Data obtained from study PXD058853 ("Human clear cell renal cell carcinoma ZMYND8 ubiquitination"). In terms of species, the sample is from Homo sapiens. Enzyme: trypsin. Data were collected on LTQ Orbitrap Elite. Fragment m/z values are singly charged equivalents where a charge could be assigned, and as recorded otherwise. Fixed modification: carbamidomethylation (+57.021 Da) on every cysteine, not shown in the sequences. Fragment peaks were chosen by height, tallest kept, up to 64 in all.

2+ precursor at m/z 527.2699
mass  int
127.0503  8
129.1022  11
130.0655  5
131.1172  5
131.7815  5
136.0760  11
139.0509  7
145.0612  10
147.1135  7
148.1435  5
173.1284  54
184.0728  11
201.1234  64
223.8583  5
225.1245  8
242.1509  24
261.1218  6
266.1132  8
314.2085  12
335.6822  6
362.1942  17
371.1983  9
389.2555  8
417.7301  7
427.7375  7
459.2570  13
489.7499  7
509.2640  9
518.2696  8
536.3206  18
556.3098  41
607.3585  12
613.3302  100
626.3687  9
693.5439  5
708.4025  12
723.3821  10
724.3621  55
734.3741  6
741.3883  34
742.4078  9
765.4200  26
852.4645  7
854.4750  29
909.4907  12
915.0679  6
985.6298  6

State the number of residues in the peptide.
The peptide is 11 residues long.

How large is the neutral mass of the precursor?
The value is 1052.525 Da, the product of (m/z − 1.00728) and 2.

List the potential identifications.
GSGSGTAFTLR 0.99

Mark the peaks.
127.0503: b2-H2O, 145.0612: b2, 184.0728: b3-H2O, 389.2555: y3, 417.7301: y8-H2O++, 489.7499: y10-H2O++, 518.2696: precursor-H2O++, 536.3206: y4, 607.3585: y5, 708.4025: y6, 765.4200: y7, 852.4645: y8, 909.4907: y9

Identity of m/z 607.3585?
You are looking at y5 at m/z 607.3585, which corresponds to the last 5 residues (AFTLR), charge 1+.

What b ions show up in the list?
b2.

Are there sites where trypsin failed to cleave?
Missed cleavages: none.